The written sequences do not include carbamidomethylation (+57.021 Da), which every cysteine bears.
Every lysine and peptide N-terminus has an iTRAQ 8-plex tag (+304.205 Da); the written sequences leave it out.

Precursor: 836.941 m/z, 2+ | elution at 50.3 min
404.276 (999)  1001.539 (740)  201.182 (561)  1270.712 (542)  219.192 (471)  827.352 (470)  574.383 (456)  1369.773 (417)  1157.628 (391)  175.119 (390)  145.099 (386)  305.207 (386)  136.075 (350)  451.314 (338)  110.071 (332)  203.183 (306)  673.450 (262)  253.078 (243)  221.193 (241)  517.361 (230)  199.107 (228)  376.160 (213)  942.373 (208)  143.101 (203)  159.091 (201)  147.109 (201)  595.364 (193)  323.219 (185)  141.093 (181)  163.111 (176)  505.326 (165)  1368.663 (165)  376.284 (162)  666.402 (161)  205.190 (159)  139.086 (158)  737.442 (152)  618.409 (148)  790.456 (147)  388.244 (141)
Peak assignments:
  175.119 y1
  827.352 y7
  942.373 y8
  505.326 b2
  618.409 b3
Hits:
#1 TVIIN(deam)GGEMMFR, leaning, 75%
Measured neutral mass: 1671.867 Da

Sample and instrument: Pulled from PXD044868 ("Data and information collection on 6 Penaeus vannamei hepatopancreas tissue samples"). The specimen is from Penaeus vannamei. Experimental condition: material: hepatopancreas; treatment: white spot syndrome virus infection; time: 12 h post infection. Cleaved with trypsin. Data were collected on Q Exactive HF.